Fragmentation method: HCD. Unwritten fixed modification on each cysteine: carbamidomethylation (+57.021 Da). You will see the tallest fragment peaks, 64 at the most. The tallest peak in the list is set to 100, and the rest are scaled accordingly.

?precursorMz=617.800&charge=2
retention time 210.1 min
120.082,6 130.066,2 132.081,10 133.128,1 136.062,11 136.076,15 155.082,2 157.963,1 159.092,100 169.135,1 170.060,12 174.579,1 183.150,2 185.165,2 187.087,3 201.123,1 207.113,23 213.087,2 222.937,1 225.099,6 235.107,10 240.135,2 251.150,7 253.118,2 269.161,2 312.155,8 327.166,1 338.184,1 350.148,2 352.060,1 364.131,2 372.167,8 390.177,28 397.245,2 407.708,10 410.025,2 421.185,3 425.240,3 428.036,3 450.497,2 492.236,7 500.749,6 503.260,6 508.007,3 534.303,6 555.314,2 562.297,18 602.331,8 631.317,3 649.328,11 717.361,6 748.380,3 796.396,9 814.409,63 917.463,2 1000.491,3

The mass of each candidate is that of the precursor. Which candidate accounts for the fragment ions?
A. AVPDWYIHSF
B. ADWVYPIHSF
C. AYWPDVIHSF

AYWPDVIHSF (C).

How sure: almost certain, 99%
Annotation: immonium F (120.082) | immonium Y (136.076) | immonium W (159.092) | a2 (207.113) | internal PD (213.087) | internal HS (225.099) | b2 (235.107) | internal IH (251.150) | y2 (253.118) | internal PDV (312.155) | internal IHS (338.184) | internal YW (350.148) | y3-H2O (372.167) | y3 (390.177) | y7^2+ (407.708) | b3 (421.185) | internal PDVI (425.240) | y8^2+ (500.749) | y4 (503.260) | internal PDVIH (562.297) | y5 (602.331) | internal PDVIHS (649.328) | y6 (717.361) | y7-H2O (796.396) | y7 (814.409) | y8 (1000.491)